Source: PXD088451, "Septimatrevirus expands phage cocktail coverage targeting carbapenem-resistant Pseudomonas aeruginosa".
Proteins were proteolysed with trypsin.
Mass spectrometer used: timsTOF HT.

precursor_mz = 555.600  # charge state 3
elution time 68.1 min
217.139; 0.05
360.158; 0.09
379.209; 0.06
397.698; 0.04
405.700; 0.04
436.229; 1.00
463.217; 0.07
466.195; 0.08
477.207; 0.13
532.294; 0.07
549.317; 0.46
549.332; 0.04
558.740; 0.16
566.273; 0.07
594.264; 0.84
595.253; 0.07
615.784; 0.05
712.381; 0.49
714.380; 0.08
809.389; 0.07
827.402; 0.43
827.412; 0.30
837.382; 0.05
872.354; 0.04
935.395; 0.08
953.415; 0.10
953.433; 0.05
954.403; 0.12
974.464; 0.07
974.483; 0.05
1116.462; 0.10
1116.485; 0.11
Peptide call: VH[Carbamidomethyl]GDQPFDYIGFGR
P(correct): 35%
Could also be: [Carbamidomethyl]-VHGDQPFDYIGFGR (prob. 30%); VHGD[Carbamidomethyl]QPFDYIGFGR (prob. 5%)
Peak assignments (best match): y4 = 436.229; b5 = 594.264; y6 = 712.381; y5 = 549.317; y7 = 827.402; b9^2+ = 558.740; b8^2+ = 477.207; b9 = 1116.485; b8 = 953.415; internal PFD = 360.158; b4 = 466.195; b8-H2O = 935.395; y7-H2O = 809.389; y8 = 974.464; y5-NH3 = 532.294; y3 = 379.209; y7-NH3^2+ = 405.700